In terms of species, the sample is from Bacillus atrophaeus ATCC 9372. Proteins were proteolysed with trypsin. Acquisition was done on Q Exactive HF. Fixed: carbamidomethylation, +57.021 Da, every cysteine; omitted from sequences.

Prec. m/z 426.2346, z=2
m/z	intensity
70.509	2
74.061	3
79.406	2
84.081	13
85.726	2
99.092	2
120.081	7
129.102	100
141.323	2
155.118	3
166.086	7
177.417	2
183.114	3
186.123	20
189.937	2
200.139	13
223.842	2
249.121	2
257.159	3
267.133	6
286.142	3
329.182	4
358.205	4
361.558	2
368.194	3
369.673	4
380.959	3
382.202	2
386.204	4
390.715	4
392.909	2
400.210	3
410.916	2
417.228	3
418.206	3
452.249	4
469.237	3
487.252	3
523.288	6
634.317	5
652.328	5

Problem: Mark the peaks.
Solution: y1 +F (166.086) | y2 +T (267.133) | y4 +GK (452.249) | y5 +A (523.288) | y6 +E (652.328) | y7²⁺ +K (390.715) | b2 +AK (200.139) | b3 +E (329.182) | y2-H2O (249.121) | y6-H2O (634.317) | b2-NH3 (183.114) | p-H2O²⁺ (417.228) | internal-AGK (257.159) | internal-AGKT (358.205) | internal-KEAG (386.204) | imm. T (74.061) | imm. K-NH3 (84.081) | imm. F (120.081)

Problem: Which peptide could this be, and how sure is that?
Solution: AKEAGKTF
ID confidence: 99%
Also possible: none found

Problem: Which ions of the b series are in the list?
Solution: b2 and b3.

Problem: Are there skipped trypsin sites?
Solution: 2, C-terminal to K2 and K6.

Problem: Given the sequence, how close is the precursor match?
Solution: Using the theoretical m/z of 426.2347, one obtains an error of -0.3 ppm.